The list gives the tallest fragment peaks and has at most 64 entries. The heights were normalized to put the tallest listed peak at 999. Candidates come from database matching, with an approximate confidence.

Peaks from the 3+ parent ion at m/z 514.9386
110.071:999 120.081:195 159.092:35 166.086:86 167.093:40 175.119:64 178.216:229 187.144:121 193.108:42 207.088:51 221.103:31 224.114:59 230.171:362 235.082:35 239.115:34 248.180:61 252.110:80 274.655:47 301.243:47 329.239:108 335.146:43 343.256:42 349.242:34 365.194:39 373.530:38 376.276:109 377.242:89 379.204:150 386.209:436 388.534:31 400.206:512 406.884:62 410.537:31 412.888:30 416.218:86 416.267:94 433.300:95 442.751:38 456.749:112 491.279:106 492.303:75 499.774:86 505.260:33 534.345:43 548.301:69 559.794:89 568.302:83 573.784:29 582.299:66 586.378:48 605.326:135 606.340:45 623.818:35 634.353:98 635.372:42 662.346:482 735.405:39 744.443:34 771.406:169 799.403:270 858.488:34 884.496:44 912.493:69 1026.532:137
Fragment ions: 166.086 -> y1, 377.242 -> b1, 491.279 -> b2, 548.301 -> b3, 605.326 -> b4, 662.346 -> b5, 799.403 -> b6, 400.206 -> b6²⁺, 912.493 -> b7, 456.749 -> b7²⁺, 1026.532 -> b8, 582.299 -> b9²⁺, 505.260 -> b8-NH3²⁺, 573.784 -> b9-NH3²⁺, 623.818 -> b10-H2O²⁺, 349.242 -> a1, 634.353 -> a5, 771.406 -> a6, 884.496 -> a7, 221.103 -> int HT-H2O, 224.114 -> int NH-CO, 239.115 -> int HT, 252.110 -> int NH, 365.194 -> int HIN, 110.071 -> imm(H), 120.081 -> imm(F), 230.171 -> cleaved tag
Rank 1: (tmt)-FNGGGHINHTIF 99%
Formula: C68[13C]4H104N19[15N]O18
Monoisotopic mass: 1541.7942 Da
Precursor mass error: -0.1 ppm
Share of listed intensity explained: 61%
Cleavages seen: 10 of 11
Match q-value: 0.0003
Protein: Superoxide dismutase [Mn], mitochondrial (Sod2, P09671)
Location: 90-101
Taxon: Mus musculus
Precursor neutral mass: 1541.794 Da

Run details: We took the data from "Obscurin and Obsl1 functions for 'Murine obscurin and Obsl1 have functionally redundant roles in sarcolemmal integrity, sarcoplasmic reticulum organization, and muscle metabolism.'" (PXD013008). Sample from Mus musculus. Sample conditions: run type: fraction series; material: soleus muscle. The proteins had been digested by trypsin. Data were collected with HCD fragmentation on LTQ Orbitrap Elite.